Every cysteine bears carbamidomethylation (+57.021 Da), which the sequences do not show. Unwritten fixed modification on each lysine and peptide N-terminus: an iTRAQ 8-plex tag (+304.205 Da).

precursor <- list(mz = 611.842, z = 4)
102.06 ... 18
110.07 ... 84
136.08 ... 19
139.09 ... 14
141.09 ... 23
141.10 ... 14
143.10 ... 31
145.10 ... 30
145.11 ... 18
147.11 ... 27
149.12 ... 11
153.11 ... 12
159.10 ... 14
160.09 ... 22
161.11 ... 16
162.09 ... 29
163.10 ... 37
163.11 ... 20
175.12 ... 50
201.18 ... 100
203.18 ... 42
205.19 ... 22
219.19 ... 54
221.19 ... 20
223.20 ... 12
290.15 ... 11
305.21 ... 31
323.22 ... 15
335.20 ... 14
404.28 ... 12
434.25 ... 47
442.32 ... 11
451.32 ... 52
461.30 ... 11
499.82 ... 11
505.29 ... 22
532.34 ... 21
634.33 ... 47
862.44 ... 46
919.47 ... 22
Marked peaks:
- 451.32: y1
- 499.82: y3++
- 434.25: b1
- 505.29: b2
- 634.33: b3
- 862.44: b5
- 102.06: imm. E
- 305.21: cleaved tag
Proposed peptide: EAELDVNEELDKK (confident, 99%)
Modified residues: only the fixed ones | Calculated monoisotopic mass: 2443.3574 Da | Explained intensity: 25% | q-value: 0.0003 | Protein match: Platelet-activating factor acetylhydrolase IB subunit beta (PAFAH1B1, P43034) | Location: 34-46 | Protein's organism: Homo sapiens | Order not shown by the fragments: L4-D5, V6-L10, D11-K12

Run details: Species of origin: Homo sapiens. The sample: material: uterosacral ligament connective tissue. Proteins were subjected to digestion with trypsin. The peptides were measured on Q Exactive.